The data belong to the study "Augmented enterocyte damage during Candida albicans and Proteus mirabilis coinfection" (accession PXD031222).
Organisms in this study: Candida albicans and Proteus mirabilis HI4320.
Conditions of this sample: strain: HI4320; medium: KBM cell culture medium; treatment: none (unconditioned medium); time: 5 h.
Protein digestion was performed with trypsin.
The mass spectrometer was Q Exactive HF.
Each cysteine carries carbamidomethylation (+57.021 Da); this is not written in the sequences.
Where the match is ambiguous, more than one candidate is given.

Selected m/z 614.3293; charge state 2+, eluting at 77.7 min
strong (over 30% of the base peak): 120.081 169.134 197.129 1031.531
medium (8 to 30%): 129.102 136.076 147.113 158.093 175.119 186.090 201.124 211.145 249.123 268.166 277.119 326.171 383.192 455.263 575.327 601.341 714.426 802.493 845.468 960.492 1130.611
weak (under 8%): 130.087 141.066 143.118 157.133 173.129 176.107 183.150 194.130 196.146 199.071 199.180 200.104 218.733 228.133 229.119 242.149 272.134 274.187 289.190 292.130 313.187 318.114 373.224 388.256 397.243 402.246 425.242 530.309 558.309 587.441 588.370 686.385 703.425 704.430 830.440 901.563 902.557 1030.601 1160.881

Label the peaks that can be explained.
175.119 → y1 +R
402.246 → y3 +IN
530.309 → y4 +Q
601.341 → y5 +A
714.426 → y6 +L
845.468 → y7 +M
960.492 → y8 +D
1031.531 → y9 +A
197.129 → b2 +PV
268.166 → b3 +A
383.192 → b4 +D
158.093 → y1-NH3
272.134 → y2-NH3
169.134 → a2
200.104 → internal AQ
228.133 → internal IN
242.149 → internal QI
313.187 → internal LAQ
318.114 → internal ADM

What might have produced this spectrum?
PVADMLAQINR
Probability: 0.99
Alternatives: -